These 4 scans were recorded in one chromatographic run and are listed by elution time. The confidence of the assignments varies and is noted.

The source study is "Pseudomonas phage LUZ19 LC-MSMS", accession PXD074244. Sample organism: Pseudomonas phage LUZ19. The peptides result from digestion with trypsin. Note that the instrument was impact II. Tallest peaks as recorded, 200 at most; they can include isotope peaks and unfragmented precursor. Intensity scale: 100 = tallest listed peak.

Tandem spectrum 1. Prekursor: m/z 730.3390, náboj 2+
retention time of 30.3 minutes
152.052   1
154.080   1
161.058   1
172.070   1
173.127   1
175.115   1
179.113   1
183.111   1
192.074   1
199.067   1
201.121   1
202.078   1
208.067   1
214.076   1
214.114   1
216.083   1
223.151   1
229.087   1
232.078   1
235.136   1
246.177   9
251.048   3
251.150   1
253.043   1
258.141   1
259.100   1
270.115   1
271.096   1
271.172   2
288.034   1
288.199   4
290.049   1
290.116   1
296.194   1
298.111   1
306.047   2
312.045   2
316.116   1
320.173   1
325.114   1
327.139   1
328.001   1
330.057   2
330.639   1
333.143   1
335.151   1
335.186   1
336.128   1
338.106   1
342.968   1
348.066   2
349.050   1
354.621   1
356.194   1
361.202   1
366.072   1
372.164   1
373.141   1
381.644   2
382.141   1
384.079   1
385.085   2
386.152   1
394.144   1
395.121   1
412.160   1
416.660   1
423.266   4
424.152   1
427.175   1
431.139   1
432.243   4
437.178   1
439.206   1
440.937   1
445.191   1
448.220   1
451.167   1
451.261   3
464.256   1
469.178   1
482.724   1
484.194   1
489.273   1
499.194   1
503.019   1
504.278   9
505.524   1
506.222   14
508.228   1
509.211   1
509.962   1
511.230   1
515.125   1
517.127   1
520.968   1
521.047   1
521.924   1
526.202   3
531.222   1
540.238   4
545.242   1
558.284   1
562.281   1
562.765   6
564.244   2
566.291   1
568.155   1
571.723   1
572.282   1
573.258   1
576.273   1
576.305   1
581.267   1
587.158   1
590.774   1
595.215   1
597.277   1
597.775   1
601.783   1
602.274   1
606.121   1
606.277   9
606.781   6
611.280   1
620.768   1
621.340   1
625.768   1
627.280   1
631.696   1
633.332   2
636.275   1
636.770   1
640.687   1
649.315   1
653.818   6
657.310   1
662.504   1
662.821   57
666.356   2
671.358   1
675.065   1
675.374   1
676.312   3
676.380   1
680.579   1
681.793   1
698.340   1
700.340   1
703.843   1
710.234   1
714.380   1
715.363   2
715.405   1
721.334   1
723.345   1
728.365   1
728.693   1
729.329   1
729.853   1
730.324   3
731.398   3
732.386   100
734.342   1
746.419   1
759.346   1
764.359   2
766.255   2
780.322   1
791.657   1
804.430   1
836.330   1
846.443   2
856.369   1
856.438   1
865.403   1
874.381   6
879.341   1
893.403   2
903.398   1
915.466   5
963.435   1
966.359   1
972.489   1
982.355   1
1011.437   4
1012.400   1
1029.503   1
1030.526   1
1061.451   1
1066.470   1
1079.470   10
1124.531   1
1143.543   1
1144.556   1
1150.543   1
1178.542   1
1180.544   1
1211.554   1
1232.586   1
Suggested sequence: no confident match

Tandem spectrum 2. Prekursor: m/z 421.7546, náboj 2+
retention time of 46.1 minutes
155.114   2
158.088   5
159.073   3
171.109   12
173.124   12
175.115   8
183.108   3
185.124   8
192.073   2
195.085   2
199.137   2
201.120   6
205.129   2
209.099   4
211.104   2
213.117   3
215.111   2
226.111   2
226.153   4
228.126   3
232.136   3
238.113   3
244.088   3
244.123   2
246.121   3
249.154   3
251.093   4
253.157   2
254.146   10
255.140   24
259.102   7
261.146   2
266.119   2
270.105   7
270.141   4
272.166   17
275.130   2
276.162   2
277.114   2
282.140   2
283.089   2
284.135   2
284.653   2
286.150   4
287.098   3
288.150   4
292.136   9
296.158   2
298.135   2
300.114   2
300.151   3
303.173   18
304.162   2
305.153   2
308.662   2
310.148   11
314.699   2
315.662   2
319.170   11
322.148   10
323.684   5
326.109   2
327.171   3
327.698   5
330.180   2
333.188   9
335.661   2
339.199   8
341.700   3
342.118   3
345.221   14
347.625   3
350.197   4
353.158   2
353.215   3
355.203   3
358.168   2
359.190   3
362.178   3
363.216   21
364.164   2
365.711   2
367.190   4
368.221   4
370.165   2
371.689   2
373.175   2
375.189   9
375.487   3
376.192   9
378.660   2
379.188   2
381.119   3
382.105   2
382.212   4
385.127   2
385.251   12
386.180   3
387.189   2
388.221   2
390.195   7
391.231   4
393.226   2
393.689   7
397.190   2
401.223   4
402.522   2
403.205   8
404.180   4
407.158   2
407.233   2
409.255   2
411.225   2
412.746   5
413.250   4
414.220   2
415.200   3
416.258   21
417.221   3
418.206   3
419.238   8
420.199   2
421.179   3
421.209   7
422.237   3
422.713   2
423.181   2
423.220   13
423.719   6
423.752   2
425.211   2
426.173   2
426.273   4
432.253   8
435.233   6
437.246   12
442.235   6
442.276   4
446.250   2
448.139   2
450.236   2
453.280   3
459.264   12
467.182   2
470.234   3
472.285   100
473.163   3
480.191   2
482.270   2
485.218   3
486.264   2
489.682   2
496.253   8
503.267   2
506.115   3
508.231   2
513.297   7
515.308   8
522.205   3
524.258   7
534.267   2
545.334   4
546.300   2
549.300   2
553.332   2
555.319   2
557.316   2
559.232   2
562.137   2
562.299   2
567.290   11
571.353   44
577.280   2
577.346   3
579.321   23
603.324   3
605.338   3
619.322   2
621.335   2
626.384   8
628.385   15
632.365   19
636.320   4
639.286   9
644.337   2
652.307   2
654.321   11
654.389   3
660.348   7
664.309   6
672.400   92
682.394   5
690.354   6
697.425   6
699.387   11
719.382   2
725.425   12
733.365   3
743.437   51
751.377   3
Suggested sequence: VATVSLPR 85%
Cleavages seen: 6 of 7
Taxon: Sus scrofa
Peak labels: 171.109 b2, 175.115 y1, 254.146 b3-H2O, 255.140 y2-NH3, 272.166 y2, 327.698 y6-H2O(2+), 353.215 b4-H2O, 359.190 int(ATVS), 363.216 y7-H2O(2+), 368.221 y3-NH3, 385.251 y3, 412.746 parent-H2O(2+), 413.250 parent-H2O(2+)+i, 472.285 y4, 553.332 b6-H2O, 571.353 b6, 654.389 y6-H2O, 672.400 y6, 725.425 y7-H2O, 743.437 y7

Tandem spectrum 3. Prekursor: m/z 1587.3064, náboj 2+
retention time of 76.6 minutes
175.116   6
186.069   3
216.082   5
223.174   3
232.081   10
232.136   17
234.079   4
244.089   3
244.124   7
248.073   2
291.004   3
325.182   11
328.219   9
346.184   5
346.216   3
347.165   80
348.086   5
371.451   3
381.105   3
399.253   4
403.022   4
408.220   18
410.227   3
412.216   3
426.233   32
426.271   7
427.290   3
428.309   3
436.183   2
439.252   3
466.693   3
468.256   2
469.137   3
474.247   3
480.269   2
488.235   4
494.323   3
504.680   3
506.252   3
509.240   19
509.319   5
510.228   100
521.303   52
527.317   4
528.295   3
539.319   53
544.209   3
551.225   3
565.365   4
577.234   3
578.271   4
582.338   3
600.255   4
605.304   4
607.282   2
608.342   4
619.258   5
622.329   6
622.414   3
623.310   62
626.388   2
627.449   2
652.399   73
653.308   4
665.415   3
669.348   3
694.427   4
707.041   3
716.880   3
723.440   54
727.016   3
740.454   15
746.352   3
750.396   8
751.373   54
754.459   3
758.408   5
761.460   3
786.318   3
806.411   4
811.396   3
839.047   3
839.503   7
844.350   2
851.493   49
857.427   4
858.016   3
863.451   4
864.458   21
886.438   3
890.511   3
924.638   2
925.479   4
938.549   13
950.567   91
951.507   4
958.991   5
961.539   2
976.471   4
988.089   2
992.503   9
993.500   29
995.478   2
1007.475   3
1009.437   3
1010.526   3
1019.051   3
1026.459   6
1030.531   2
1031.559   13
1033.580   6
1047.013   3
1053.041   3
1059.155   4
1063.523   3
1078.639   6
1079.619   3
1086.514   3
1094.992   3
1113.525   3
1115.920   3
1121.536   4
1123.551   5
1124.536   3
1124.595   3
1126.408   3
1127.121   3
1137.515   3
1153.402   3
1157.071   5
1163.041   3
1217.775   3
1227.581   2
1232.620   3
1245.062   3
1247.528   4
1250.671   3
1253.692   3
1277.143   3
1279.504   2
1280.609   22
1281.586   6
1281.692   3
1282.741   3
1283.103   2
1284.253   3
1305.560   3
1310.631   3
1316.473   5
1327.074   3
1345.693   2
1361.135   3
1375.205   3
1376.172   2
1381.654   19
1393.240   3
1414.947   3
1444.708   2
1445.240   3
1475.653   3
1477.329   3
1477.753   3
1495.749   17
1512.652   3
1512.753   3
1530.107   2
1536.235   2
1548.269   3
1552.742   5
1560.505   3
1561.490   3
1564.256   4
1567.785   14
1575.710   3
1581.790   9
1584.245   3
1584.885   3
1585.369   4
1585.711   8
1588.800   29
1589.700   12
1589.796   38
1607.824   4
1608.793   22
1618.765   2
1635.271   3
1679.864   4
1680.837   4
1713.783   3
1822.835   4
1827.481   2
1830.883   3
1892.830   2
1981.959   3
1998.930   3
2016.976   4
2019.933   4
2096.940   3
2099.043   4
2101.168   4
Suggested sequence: unidentified

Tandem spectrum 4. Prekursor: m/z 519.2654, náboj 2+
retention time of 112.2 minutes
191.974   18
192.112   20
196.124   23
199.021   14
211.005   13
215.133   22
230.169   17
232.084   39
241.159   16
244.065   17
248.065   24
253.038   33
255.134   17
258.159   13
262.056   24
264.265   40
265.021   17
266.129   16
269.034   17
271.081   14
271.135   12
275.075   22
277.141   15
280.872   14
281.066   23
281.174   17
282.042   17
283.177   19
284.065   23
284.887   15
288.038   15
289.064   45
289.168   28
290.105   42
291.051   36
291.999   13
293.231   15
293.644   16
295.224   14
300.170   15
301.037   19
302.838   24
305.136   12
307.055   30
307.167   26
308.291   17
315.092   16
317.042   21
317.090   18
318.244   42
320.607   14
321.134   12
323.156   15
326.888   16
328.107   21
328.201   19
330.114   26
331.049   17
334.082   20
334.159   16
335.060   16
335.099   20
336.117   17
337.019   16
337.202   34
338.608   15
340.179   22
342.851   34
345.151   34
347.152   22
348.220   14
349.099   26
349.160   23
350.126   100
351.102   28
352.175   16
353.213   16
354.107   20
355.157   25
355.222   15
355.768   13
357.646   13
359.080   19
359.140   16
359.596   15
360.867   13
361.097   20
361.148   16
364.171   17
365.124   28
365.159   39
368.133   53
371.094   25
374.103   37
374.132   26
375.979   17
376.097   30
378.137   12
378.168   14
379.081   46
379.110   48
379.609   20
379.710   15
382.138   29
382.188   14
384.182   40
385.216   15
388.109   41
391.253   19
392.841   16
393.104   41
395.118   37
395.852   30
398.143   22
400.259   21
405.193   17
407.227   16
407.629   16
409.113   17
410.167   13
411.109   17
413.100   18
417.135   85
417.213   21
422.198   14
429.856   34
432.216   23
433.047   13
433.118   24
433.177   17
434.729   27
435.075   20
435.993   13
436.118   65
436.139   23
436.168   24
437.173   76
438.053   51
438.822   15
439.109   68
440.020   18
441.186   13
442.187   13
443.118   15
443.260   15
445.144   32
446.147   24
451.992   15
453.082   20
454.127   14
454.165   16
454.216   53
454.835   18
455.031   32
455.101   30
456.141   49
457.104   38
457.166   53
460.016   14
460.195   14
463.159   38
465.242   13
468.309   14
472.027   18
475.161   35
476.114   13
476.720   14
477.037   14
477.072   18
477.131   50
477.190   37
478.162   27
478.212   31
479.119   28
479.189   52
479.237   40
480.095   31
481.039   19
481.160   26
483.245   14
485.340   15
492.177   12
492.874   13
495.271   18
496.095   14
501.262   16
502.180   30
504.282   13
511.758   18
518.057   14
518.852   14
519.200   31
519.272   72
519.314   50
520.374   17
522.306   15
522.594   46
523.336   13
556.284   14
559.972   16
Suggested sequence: unidentified